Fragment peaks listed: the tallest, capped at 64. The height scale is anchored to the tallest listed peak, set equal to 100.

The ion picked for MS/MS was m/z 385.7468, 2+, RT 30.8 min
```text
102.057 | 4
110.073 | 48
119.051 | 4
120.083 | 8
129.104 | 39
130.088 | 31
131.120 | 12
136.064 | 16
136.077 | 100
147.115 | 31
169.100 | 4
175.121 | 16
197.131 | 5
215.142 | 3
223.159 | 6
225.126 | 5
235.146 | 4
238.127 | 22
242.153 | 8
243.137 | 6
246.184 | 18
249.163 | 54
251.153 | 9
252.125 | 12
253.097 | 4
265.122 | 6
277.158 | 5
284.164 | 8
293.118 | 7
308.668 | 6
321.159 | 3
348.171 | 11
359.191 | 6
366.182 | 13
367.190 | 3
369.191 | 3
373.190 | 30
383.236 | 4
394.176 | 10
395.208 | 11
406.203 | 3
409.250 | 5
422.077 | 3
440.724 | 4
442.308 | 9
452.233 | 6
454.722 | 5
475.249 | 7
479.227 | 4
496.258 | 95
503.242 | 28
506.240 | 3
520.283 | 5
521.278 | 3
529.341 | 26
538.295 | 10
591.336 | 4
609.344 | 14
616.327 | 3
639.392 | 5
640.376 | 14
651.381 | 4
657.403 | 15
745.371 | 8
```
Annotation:
mz,ion
147.115,y(1)
246.184,y(2)
442.308,y(4)
529.341,y(5)
657.403,y(6)
242.153,b(2)
129.104,y(1)-H2O
130.088,y(1)-NH3
639.392,y(6)-H2O
640.376,y(6)-NH3
225.126,b(2)-NH3
Top hit: IQSPVVK
Probability: 99%
PTMs: none; Formula: C35H63N9O10; Monoisotopic mass: 769.4698 Da; Error: +12.0 ppm; Matched intensity: 23%; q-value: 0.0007; Protein match: LysR family transcriptional regulator (RAK27_17315, A0AAW9JV67); Location: 276-282; Protein's organism: Carnobacterium maltaromaticum; Residues whose order the peaks leave open: P4-V5

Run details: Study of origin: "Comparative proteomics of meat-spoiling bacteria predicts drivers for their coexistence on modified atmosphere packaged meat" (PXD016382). The protein sample was treated with trypsin for digestion. Fragmentation: HCD; instrument: Q Exactive HF-X.